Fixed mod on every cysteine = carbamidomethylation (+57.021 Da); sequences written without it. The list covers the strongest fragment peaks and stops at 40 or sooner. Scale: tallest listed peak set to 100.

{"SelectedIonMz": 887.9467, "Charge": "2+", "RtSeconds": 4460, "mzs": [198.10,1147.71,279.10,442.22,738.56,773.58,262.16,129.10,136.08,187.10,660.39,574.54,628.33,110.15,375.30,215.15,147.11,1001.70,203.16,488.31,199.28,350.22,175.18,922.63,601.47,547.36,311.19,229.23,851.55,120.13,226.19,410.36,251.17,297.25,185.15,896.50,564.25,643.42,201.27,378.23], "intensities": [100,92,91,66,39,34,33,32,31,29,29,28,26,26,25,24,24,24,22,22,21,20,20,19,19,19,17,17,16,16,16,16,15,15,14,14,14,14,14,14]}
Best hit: MM[Oxidation]YADPQALHLLLDK [0.50]; M[Oxidation]MYADPQALHLLLDK [0.50]
Measured neutral mass: 1773.879 Da
Fragment ions for the first candidate: 110.15 imm H; 129.10 y1-H2O; 136.08 imm Y; 147.11 y1; 251.17 a2; 262.16 y2; 279.10 b2; 375.30 y3; 442.22 b3; 488.31 y4; 574.54 y10++; 601.47 y5; 628.33 b5; 738.56 y6; 851.55 y7; 922.63 y8; 1147.71 y10

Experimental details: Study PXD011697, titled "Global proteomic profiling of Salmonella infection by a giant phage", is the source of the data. Sample details: organism: Salmonella enterica serovar Typhimurium; material: cells; medium: M9CA medium with glucose. The proteins had been digested by trypsin. Spectra were acquired on Orbitrap Fusion Lumos. Fragment masses are of low resolution, good to about 0.5 m/z.